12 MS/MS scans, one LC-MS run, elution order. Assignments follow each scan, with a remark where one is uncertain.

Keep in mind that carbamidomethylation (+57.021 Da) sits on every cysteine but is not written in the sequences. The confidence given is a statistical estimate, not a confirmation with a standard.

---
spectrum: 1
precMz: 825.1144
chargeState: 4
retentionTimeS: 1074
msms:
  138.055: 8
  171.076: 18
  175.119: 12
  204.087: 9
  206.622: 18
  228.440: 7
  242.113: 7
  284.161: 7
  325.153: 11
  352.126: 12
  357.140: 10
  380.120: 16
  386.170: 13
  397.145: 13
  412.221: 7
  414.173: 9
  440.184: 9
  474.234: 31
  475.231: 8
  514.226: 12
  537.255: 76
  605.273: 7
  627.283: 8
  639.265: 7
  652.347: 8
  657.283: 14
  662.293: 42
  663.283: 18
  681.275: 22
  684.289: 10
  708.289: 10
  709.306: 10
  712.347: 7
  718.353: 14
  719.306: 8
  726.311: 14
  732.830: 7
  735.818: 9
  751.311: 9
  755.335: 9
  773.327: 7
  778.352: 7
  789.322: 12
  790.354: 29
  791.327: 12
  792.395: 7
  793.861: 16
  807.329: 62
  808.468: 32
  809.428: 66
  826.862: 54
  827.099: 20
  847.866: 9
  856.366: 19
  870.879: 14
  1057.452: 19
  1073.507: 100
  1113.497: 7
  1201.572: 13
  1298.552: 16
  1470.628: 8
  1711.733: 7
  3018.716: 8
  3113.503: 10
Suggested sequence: GNNGAP[Oxidation]GNDGAKGDTGAP[Oxidation]GAP[Oxidation]GSQGAP[Oxidation]GLQGMP[Oxidation]GER
Estimated confidence: less likely
Ions assigned:
- y1, 175.12
- int(GAP[Oxidation]), 242.11
- int(P[Oxidation]GL), 284.16
- int(P[Oxidation]GSQ), 386.17
- b5-NH3, 397.15
- int(P[Oxidation]GLQ), 412.22
- b5, 414.17
- y4, 474.23
- int(P[Oxidation]GSQGA), 514.23
- y10²⁺, 537.26
- y5, 605.27
- y6, 662.29
- b15-NH3²⁺, 663.28
- b17²⁺, 735.82
- y7-NH3, 773.33
- y7, 790.35
- y16²⁺, 793.86
- b20-NH3²⁺, 847.87
- b20²⁺, 856.37
- y10, 1073.51
- y12, 1201.57
- b17, 1470.63
- b20, 1711.73

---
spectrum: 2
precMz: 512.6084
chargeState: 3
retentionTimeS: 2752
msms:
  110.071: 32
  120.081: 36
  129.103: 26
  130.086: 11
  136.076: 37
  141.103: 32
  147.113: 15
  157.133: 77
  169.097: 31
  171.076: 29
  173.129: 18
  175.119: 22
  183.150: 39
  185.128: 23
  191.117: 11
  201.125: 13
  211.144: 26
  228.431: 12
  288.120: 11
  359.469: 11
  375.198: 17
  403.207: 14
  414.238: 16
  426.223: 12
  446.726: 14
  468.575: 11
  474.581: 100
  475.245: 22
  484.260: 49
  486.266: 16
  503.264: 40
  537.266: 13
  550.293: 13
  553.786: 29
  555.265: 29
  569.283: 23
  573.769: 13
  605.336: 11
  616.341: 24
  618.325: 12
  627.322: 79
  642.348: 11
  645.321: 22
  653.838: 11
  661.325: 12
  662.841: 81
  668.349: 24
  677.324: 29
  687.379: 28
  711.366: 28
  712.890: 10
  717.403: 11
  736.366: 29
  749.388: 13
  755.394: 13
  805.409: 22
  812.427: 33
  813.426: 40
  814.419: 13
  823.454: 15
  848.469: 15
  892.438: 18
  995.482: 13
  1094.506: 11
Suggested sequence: LPAFTLSHLENHR isolated at M+1
Estimated confidence: almost certain
Theoretical neutral mass: 1533.8052 Da
Matched intensity: 43%
Source protein: BOS complex subunit NCLN (Ncln, Q5XIA1)
Residues: 380-392
Ions assigned:
- immonium H, 110.07
- immonium F, 120.08
- y1, 175.12
- a2, 183.15
- b2, 211.14
- y6²⁺, 403.21
- y3, 426.22
- y7²⁺, 446.73
- y12³⁺, 474.58
- y8²⁺, 503.26
- y9²⁺, 553.79
- y4, 555.27
- y10-H2O²⁺, 618.33
- y10²⁺, 627.32
- y11-H2O²⁺, 653.84
- y11²⁺, 662.84
- y5, 668.35
- y12²⁺, 711.37
- y6, 805.41
- y7, 892.44

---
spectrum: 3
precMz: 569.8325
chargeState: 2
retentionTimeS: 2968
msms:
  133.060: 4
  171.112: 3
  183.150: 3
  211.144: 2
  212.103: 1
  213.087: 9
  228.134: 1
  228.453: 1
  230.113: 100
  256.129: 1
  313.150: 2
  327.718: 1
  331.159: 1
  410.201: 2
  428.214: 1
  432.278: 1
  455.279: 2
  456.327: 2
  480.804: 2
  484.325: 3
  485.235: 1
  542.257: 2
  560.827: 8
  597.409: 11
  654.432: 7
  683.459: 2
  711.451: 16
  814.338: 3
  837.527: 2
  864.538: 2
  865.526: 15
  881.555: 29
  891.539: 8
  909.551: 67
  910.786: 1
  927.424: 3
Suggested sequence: RLTLLGGPTPN
Estimated confidence: almost certain
Theoretical neutral mass: 1137.6506 Da
Matched intensity: 89%
Peptide ends: one end was not made by the enzyme
Ions assigned:
- y1, 133.06
- int(LG), 171.11
- y2-H2O, 212.10
- y2-NH3, 213.09
- int(LGG), 228.13
- y2, 230.11
- int(GPT), 256.13
- y3-H2O, 313.15
- b6²⁺, 327.72
- y3, 331.16
- y4-H2O, 410.20
- y4, 428.21
- b9²⁺, 455.28
- a4, 456.33
- b4, 484.33
- y5, 485.24
- y6, 542.26
- parent-H2O²⁺, 560.83
- b5, 597.41
- b6, 654.43
- a7, 683.46
- b7, 711.45
- a9, 881.56
- b9-H2O, 891.54
- b9, 909.55

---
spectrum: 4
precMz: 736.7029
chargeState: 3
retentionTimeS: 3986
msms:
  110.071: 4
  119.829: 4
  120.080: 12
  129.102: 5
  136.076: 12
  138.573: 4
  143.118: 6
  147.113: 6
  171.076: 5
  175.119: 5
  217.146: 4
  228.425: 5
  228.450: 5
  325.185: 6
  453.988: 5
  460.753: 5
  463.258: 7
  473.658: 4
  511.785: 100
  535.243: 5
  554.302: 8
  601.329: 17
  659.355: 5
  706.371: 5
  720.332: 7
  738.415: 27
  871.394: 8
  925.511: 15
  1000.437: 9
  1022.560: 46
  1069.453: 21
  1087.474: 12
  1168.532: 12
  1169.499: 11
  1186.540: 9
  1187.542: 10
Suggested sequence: YLDHNDLESVPPNLPESLR
Estimated confidence: highly likely
Theoretical neutral mass: 2207.0859 Da
Matched intensity: 68%
Source protein: Mimecan (Ogn, A0ABK0M5J2)
Residues: 325-343
Peptide ends: one end was not made by the enzyme
Ions assigned:
- immonium H, 110.07
- immonium Y, 136.08
- y1, 175.12
- int(PNL), 325.19
- y8²⁺, 463.26
- y9²⁺, 511.79
- y5, 601.33
- b7, 871.39
- y8, 925.51
- b8, 1000.44
- y9, 1022.56
- b9-H2O, 1069.45
- b9, 1087.47
- b10-H2O, 1168.53
- b10, 1186.54
- b10 13C, 1187.54

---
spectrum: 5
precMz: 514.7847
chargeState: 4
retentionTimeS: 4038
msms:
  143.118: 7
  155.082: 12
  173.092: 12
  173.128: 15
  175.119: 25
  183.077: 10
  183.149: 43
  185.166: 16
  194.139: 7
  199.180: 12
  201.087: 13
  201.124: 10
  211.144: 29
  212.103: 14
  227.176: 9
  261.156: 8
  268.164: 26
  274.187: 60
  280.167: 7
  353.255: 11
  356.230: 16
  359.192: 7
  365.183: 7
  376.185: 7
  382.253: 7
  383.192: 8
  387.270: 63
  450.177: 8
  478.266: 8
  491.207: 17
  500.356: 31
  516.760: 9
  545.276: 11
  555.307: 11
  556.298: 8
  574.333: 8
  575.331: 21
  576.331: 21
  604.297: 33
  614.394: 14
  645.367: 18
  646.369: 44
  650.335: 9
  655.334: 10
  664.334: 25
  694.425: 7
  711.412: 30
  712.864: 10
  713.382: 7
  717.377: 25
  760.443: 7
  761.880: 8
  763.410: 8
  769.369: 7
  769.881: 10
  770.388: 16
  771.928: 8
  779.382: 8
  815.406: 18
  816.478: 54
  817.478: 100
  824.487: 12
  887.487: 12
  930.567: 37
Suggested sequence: EAISLIIHHDSEPNLLVR
Estimated confidence: highly likely
Theoretical neutral mass: 2055.1113 Da
Matched intensity: 30%
Source protein: AP-2 complex subunit alpha-2 (Ap2a2, P18484)
Residues: 311-328
Peptide ends: one end was not made by the enzyme
Ions assigned:
- a2, 173.09
- y1, 175.12
- b2-H2O, 183.08
- y3²⁺, 194.14
- b2, 201.09
- y2, 274.19
- y6²⁺, 356.23
- b4-H2O, 383.19
- y3, 387.27
- y4, 500.36
- b10-H2O²⁺, 556.30
- y5, 614.39
- b12-H2O²⁺, 664.33
- y6-NH3, 694.43
- b13-H2O²⁺, 712.86
- y13-NH3²⁺, 763.41
- b14-H2O²⁺, 769.88
- b14-H2O²⁺ 13C, 770.39
- y13²⁺, 771.93

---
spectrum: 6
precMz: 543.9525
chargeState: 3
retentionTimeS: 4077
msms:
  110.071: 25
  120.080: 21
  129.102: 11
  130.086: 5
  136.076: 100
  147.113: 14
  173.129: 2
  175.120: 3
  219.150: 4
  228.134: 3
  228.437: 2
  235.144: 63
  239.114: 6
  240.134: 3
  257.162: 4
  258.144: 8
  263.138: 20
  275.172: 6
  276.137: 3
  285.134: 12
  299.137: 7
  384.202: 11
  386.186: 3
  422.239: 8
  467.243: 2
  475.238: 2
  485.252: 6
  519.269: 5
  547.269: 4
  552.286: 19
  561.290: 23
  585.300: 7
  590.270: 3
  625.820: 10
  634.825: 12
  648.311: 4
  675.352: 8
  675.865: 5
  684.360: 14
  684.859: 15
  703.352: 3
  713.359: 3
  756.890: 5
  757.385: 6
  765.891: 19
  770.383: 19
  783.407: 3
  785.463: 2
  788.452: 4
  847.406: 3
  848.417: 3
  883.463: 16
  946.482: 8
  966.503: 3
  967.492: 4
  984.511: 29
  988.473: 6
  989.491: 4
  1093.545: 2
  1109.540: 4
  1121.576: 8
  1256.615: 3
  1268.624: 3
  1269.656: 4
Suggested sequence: VYVFHTLGQYFQK
Estimated confidence: almost certain
Theoretical neutral mass: 1628.8351 Da
Matched intensity: 84%
Source protein: Transmembrane glycoprotein NMB (Gpnmb, Q6P7C7)
Residues: 174-186
Peptide ends: one end was not made by the enzyme
Ions assigned:
- immonium H, 110.07
- immonium F, 120.08
- y1-H2O, 129.10
- y1-NH3, 130.09
- immonium Y, 136.08
- y1, 147.11
- a2, 235.14
- int(HT), 239.11
- y2-H2O, 257.16
- y2-NH3, 258.14
- b2, 263.14
- y2, 275.17
- int(FH), 285.13
- int(VFH), 384.20
- y3, 422.24
- int(VFHT), 485.25
- int(YVFH), 547.27
- y9-H2O²⁺, 552.29
- y9²⁺, 561.29
- y4, 585.30
- y10-H2O²⁺, 625.82
- y10²⁺, 634.83
- y11-H2O²⁺, 675.35
- y11²⁺, 684.36
- y11²⁺ 13C, 684.86
- y5, 713.36
- y12-H2O²⁺, 756.89
- y12-NH3²⁺, 757.39
- y12²⁺, 765.89
- y6, 770.38
- y7, 883.46
- y8-H2O, 966.50
- y8-NH3, 967.49
- y8, 984.51
- y9, 1121.58
- y10, 1268.62

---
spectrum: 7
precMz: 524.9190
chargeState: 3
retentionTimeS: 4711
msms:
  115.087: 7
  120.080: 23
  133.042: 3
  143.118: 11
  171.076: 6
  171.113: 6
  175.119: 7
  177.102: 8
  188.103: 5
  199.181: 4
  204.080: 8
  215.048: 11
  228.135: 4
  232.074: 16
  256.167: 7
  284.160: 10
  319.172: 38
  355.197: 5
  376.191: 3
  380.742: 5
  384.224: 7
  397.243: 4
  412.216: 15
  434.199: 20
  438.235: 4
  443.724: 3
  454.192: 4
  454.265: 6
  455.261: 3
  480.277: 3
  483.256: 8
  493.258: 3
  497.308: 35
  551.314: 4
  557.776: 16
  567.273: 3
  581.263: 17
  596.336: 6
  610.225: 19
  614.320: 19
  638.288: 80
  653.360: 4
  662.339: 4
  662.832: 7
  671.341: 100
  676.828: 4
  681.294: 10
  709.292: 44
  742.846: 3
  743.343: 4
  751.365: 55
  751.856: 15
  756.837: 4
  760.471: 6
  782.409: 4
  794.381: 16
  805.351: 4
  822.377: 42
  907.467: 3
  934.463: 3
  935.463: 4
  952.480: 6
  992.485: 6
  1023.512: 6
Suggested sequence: ACNLEVILGFDGSR with a sodium ion in place of a proton (+21.982 Da); the site is not settled
Estimated confidence: highly likely
Ions assigned:
- immonium F, 120.08
- immonium C(cam), 133.04
- int(LG-CO), 143.12
- int(LG), 171.11
- y1, 175.12
- a2, 204.08
- int(NL), 228.14
- b2, 232.07
- y3, 319.17
- y7²⁺, 376.19
- y4, 434.20
- y10²⁺, 557.78
- y5, 581.26
- b5, 610.23
- y11²⁺, 614.32
- y6, 638.29
- y12-H2O²⁺, 662.34
- y12-NH3²⁺, 662.83
- y12²⁺, 671.34
- b6, 709.29
- y13-NH3²⁺, 742.85
- y13-NH3²⁺ 13C, 743.34
- y7, 751.37
- a7, 794.38
- b7-NH3, 805.35
- b7, 822.38
- a8, 907.47
- b8, 935.46
- b9, 992.49

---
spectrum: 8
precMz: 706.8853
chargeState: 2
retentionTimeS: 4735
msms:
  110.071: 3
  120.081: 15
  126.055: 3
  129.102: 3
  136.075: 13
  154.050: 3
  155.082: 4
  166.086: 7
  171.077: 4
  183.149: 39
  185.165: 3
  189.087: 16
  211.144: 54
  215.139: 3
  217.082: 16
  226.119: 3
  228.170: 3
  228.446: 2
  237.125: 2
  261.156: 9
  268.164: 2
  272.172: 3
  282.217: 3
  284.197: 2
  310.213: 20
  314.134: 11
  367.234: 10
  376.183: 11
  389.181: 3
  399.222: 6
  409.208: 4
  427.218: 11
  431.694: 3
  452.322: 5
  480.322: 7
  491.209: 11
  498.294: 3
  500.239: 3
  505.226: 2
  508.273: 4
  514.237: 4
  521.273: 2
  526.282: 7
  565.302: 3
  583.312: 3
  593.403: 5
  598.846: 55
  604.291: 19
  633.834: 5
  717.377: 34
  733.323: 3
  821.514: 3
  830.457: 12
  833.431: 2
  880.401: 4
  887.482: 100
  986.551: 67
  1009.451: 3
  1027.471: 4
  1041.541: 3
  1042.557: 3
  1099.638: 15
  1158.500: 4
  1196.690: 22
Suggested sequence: SEPLVGIILDN[Deamidated]GGK
Estimated confidence: almost certain
Theoretical neutral mass: 1411.7559 Da
Matched intensity: 80%
Ions assigned:
- y1-H2O, 129.10
- int(PL-CO), 183.15
- a2, 189.09
- int(PL), 211.14
- b2, 217.08
- y3, 261.16
- int(GII), 284.20
- int(PLV), 310.21
- b3, 314.13
- int(PLVG), 367.23
- y4, 376.18
- a4, 399.22
- b4-H2O, 409.21
- b4, 427.22
- y5, 491.21
- a5, 498.29
- b5-H2O, 508.27
- b5, 526.28
- b6-H2O, 565.30
- b6, 583.31
- int(PLVGII), 593.40
- y12²⁺, 598.85
- y6, 604.29
- y7, 717.38
- y8, 830.46
- y9, 887.48
- y10, 986.55
- y11, 1099.64
- y12, 1196.69

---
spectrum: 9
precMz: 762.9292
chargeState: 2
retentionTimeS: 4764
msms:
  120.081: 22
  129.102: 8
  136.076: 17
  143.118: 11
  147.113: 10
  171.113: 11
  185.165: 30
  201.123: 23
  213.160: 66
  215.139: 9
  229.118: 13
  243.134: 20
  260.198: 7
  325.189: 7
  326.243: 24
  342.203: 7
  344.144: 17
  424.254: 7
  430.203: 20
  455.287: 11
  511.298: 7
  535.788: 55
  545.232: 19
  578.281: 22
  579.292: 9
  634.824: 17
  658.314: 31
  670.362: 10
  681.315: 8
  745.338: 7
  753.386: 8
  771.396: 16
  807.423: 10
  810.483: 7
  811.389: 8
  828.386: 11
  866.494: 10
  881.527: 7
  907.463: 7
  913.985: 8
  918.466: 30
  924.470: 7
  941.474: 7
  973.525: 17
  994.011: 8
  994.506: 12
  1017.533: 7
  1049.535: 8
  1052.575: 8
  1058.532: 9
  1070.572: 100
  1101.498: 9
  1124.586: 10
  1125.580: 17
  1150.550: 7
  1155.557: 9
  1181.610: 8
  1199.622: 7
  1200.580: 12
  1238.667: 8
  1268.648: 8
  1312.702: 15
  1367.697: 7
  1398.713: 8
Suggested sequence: LVLEPN[Deamidated]DADIALLK
Estimated confidence: more likely than not
Ions assigned:
- y1-H2O, 129.10
- y1, 147.11
- a2, 185.17
- b2, 213.16
- y2, 260.20
- b3, 326.24
- int(VLE), 342.20
- b4, 455.29
- y10²⁺, 535.79
- y9, 973.53
- y10-H2O, 1052.58
- y10, 1070.57
- y11-H2O, 1181.61
- y11, 1199.62
- y12, 1312.70

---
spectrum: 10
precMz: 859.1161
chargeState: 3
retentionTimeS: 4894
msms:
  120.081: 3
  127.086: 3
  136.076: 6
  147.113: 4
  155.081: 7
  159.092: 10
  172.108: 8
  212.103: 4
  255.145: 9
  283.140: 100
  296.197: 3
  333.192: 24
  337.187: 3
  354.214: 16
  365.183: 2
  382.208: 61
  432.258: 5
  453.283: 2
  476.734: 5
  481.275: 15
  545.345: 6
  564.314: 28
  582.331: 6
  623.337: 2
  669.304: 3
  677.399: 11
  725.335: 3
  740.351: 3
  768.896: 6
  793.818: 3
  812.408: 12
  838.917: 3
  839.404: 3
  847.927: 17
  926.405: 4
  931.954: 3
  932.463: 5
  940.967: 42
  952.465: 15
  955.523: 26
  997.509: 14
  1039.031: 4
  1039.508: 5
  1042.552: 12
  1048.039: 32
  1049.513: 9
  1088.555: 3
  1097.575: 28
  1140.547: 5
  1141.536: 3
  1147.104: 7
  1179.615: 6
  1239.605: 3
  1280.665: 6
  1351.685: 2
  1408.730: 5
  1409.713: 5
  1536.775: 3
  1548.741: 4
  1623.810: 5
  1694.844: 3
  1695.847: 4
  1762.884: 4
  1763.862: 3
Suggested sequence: [Delta:H(2)C(2)]-AGQVVTIWASGAGATHSPPTDLVWK
Estimated confidence: highly likely
Theoretical neutral mass: 2574.3231 Da
Matched intensity: 85%
Ions assigned:
- a2, 127.09
- y1, 147.11
- b2, 155.08
- immonium W, 159.09
- a3, 255.15
- b3, 283.14
- y2, 333.19
- a4, 354.21
- b4-NH3, 365.18
- b4, 382.21
- y3, 432.26
- a5, 453.28
- b5, 481.28
- y4, 545.35
- b6-H2O, 564.31
- b6, 582.33
- int(PPTDLV), 623.34
- b7-H2O, 677.40
- y15²⁺, 768.90
- y16²⁺, 812.41
- y17-H2O²⁺, 838.92
- y17-NH3²⁺, 839.40
- y17²⁺, 847.93
- y18-H2O²⁺, 931.95
- y18-NH3²⁺, 932.46
- y18²⁺, 940.97
- y8, 955.52
- y19²⁺, 997.51
- y20-H2O²⁺, 1039.03
- y20-NH3²⁺, 1039.51
- y9, 1042.55
- y20²⁺, 1048.04
- y21-H2O²⁺, 1088.56
- y21²⁺, 1097.58
- y22²⁺, 1147.10
- y10, 1179.62
- y11, 1280.67
- y12, 1351.69
- y13, 1408.73
- y15, 1536.78
- y16, 1623.81
- y17, 1694.84
- y17 13C, 1695.85

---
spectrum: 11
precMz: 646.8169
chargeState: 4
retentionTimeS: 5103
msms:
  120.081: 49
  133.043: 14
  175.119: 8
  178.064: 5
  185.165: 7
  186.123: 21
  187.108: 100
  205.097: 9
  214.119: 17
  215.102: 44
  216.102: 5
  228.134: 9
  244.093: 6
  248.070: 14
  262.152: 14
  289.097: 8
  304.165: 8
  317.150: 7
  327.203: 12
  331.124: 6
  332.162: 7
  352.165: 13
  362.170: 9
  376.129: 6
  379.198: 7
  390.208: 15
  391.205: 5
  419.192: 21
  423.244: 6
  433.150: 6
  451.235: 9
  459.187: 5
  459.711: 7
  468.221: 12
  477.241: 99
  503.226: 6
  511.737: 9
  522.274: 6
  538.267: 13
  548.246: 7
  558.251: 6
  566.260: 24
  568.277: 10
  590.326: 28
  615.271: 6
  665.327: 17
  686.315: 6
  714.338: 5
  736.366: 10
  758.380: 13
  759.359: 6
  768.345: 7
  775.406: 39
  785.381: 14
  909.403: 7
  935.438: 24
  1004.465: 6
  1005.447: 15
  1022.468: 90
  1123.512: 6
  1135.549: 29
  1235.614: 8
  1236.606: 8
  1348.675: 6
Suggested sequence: DVFGFVAGSDQLNVISCQGLSQSR
Estimated confidence: almost certain
Theoretical neutral mass: 2583.2388 Da
Matched intensity: 88%
Ions assigned:
- immonium F, 120.08
- immonium C(cam), 133.04
- y1, 175.12
- int(NV-CO), 186.12
- a2, 187.11
- int(FG), 205.10
- int(NV), 214.12
- b2, 215.10
- int(LN), 228.13
- int(DQ), 244.09
- int(SC), 248.07
- y2, 262.15
- int(CQ), 289.10
- int(VFG), 304.17
- int(LNV), 327.20
- int(SDQ), 331.12
- int(FGF), 352.17
- b3, 362.17
- int(SCQ), 376.13
- y7-H2O²⁺, 379.20
- y3, 390.21
- b4, 419.19
- int(SCQG), 433.15
- int(VFGF), 451.24
- y8-NH3²⁺, 459.71
- y8²⁺, 468.22
- y4, 477.24
- y9-NH3²⁺, 503.23
- y9²⁺, 511.74
- a5, 538.27
- b5-H2O, 548.25
- b5, 566.26
- y10²⁺, 568.28
- y5, 590.33
- b6, 665.33
- b7, 736.37
- y7-NH3, 758.38
- y7, 775.41
- y8, 935.44
- y9-H2O, 1004.47
- y9-NH3, 1005.45
- y9, 1022.47
- b11, 1123.51
- y10, 1135.55
- y12, 1348.68

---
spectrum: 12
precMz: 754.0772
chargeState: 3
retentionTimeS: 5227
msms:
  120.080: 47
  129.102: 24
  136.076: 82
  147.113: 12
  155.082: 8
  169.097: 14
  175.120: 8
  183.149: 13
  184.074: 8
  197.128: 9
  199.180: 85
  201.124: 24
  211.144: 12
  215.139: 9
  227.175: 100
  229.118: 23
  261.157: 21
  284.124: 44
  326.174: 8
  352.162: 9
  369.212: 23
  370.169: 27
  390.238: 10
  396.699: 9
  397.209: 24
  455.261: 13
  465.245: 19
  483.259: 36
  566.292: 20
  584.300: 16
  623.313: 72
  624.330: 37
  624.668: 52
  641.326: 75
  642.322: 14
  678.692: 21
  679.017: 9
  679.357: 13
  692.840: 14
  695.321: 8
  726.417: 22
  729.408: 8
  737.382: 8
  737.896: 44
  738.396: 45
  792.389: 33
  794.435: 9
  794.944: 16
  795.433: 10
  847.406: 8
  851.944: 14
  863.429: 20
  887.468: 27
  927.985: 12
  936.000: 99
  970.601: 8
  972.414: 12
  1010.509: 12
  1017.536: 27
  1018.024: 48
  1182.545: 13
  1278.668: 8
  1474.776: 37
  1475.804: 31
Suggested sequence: LLYPADIPVGNDQLLELLNK and a sodium ion in place of a proton (+21.982 Da), position not fixed by the fragments
Estimated confidence: highly likely
Ions assigned:
- y1-H2O, 129.10
- immonium Y, 136.08
- y1, 147.11
- a2, 199.18
- b2, 227.18
- y2, 261.16
- int(PAD), 284.12
- b3, 390.24
- int(PADI), 397.21
- y17³⁺, 624.33
- y17³⁺ 13C, 624.67
- y18³⁺, 678.69
- y13²⁺, 737.90
- y13²⁺ 13C, 738.40
- y14²⁺, 794.44
- y15²⁺, 851.94
- y16²⁺, 887.47
- y17²⁺, 936.00
- y8, 970.60
- y18²⁺, 1017.54
- y11, 1278.67
- y13, 1474.78

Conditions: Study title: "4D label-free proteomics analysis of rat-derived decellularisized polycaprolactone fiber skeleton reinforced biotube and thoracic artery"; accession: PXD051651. The biological source of the sample is Rattus norvegicus. Recorded for this sample: material: decellularized polycaprolactone fiber reinforced biotube. Digested with trypsin. Instrument and fragmentation method: Orbitrap Fusion, HCD.